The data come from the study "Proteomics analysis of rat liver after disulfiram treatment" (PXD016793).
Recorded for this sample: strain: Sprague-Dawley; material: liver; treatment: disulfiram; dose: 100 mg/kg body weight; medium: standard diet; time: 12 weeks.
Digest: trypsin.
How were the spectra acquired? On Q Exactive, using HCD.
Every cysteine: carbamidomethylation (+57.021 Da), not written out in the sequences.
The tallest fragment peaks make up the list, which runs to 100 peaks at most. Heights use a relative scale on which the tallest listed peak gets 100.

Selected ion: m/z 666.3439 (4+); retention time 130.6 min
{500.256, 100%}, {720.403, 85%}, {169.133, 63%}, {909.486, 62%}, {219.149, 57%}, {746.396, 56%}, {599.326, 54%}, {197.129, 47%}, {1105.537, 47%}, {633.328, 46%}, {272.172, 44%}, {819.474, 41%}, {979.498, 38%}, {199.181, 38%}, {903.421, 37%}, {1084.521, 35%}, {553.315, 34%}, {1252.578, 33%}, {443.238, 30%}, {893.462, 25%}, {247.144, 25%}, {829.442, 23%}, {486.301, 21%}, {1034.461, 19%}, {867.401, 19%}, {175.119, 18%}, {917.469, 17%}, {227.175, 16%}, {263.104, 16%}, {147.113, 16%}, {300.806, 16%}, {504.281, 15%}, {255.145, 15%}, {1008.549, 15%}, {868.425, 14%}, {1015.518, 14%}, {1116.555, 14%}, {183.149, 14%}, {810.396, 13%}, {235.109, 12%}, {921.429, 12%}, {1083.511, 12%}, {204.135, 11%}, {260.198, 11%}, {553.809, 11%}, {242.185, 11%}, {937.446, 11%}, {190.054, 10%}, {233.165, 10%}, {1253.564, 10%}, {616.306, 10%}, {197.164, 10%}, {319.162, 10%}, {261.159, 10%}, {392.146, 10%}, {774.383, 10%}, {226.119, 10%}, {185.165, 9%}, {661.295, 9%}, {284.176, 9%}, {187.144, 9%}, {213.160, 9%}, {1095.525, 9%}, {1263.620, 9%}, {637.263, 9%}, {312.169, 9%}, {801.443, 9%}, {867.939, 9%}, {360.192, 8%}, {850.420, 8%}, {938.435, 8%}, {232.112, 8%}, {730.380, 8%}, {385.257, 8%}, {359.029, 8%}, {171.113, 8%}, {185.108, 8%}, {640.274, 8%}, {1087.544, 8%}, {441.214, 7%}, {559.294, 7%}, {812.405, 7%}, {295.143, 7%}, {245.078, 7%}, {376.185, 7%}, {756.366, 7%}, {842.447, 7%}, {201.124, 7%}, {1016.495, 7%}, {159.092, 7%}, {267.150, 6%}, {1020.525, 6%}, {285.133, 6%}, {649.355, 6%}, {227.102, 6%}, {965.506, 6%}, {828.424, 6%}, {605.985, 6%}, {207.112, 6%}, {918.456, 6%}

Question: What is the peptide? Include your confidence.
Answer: KLFDEPVVDKDLFHCVSFTIPR - probable

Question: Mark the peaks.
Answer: 175.119 (y1), 242.185 (b2), 255.145 (y2-NH3), 272.172 (y2), 376.185 (internal LFD), 385.257 (y3), 392.146 (internal FDE), 486.301 (y4), 504.281 (b4), 616.306 (b5-NH3), 633.328 (b5), 720.403 (y6), 730.380 (b6), 812.405 (b7-NH3), 819.474 (y7), 829.442 (b7), 842.447 (b14(2+)), 867.939 (y14(2+)), 917.469 (y15(2+)), 979.498 (y8), 1015.518 (b17(2+)), 1116.555 (y9), 1263.620 (y10)
Probable co-eluting peptide: RLDM[Oxidation]ELEMAFFVGPGNR (3+, m/z 666.66): 443.238 (y4), 500.256 (y5), 599.326 (y6), 661.295 (b5), 746.396 (y7), 774.383 (b6), 893.462 (y8), 903.421 (b7), 1034.461 (b8)